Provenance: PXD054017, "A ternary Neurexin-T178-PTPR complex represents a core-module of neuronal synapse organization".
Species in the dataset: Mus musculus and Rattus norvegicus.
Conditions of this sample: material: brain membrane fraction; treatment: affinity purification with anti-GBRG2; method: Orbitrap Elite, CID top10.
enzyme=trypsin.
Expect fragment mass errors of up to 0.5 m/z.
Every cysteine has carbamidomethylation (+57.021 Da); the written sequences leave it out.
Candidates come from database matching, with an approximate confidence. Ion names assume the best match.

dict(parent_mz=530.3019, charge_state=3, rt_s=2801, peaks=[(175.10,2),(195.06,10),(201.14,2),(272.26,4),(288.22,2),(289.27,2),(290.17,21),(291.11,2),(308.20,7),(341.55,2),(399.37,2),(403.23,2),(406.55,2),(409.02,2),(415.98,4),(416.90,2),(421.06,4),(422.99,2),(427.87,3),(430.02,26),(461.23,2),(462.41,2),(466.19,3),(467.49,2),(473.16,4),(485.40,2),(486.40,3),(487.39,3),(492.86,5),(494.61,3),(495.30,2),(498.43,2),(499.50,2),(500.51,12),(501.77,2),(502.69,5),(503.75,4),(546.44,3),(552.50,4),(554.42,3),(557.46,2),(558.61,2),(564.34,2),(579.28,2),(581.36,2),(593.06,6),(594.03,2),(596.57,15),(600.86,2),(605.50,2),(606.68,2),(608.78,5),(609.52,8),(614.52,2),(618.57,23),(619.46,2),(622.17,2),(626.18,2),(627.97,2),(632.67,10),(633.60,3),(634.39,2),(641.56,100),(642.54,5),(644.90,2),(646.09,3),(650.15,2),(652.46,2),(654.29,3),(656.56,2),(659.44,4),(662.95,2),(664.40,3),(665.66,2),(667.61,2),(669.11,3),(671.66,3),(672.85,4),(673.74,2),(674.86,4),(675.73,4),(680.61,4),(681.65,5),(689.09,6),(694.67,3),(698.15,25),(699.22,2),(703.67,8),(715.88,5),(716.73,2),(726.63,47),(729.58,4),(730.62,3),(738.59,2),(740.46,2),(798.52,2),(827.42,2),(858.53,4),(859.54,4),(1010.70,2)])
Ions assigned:
175.10: y1
195.06: b2
272.26: y2
290.17: b3-H2O
308.20: b3
641.56: y12++
698.15: y13++
726.63: y14++
Interpretation: HGLPGIGLSTS[Formyl]LRPR (50%) or HGLPGIGLS[Formyl]TSLRPR (25%) or HGLPGIGLST[Formyl]SLRPR (15%)
Too few site-determining ions to place the modification firmly.